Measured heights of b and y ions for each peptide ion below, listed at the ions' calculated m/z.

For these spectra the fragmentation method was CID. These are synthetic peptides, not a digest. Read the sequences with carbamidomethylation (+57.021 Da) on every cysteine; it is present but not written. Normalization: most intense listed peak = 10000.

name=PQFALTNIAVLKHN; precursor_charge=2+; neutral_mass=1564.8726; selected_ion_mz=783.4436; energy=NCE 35
226.119	1190 <b2>
270.120	5000 <y2>
373.187	3096 <b3>
398.215	2380 <y3>
444.224	3809 <b4>
454.769	476 <y8^2+>
511.299	5000 <y4>
557.308	2620 <b5>
597.354	1190 <y11^2+>
610.367	5479 <y5>
658.356	1428 <b6>
681.404	8335 <y6>
717.417	10000 <b13^2+>
734.917	7144 <y13^2+>
772.399	1190 <b7>
794.488	1666 <y7>
885.483	3333 <b8>
908.531	1190 <y8>
956.520	3096 <b9>
1009.579	5239 <y9>
1055.588	2142 <b10>
1122.663	2856 <y10>
1168.672	3809 <b11>
1193.700	5000 <y11>
1296.767	1904 <b12>
1340.769	2620 <y12>

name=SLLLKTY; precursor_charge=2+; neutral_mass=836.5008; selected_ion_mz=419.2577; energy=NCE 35
182.081	7300 <y1>
201.123	3301 <b2>
283.129	7002 <y2>
328.721	1400 <b6^2+>
411.224	2300 <y3>
555.386	5601 <b5>
637.392	9102 <y5>
656.434	10000 <b6>

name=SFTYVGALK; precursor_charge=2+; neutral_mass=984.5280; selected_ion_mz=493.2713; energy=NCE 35
235.108	2800 <b2>
260.197	200 <y2>
331.234	200 <y3>
336.155	800 <b3>
376.221	300 <y7^2+>
388.255	700 <y4>
449.755	200 <y8^2+>
487.324	500 <y5>
598.287	300 <b5>
650.387	1801 <y6>
726.346	100 <b7>
751.435	10000 <y7>
839.430	200 <b8>